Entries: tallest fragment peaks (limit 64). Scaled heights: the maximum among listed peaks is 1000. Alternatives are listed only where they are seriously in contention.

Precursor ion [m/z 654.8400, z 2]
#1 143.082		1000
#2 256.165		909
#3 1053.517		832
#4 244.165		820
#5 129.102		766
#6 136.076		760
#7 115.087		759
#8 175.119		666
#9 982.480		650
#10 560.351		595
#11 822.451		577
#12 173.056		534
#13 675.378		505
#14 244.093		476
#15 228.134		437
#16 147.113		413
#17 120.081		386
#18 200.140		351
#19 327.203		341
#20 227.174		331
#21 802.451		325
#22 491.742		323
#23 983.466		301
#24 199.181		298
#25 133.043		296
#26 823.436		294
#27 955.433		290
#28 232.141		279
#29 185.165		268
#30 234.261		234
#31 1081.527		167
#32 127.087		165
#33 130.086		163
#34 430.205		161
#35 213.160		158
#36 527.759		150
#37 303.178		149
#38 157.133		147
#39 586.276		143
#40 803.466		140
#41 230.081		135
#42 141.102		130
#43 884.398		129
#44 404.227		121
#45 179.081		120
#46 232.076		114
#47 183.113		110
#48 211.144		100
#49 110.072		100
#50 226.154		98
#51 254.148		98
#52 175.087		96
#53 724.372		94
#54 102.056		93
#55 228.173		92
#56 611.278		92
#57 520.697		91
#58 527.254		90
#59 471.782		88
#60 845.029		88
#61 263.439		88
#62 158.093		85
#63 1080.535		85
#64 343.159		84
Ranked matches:
* (carb)-VIAC(cam)FDSLKGR [99%]
Chemical formula: C56H93N17O17S
Mass error: -0.1 ppm
Precursor neutral mass: 1307.665 Da
Assignments: 115.087 = a1+, 120.081 = Imm-F, 133.043 = Imm-C(cam), 143.082 = b1+, 158.093 = y1-NH3+, 175.119 = y1+, 228.173 = a2+, 232.076 = int(AC(cam)), 232.141 = y2+, 256.165 = b2+, 327.203 = b3+, 491.742 = y8++, 560.351 = y5+, 675.378 = y6+, 822.451 = y7+, 982.480 = y8+, 1053.517 = y9+

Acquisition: Origin (species): Homo sapiens. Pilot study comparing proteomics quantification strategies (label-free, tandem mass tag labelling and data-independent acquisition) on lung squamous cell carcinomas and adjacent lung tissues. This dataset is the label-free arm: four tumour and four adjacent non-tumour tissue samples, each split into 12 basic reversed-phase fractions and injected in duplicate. Sample details: material: lung tissue; clinical group: lung squamous cell carcinoma tumor; method: label-free LC-MS/MS, Q Exactive, basic reversed-phase fractionation; fraction: bRPLC fraction 04. Cleaved with trypsin. Note that fragmentation was by HCD.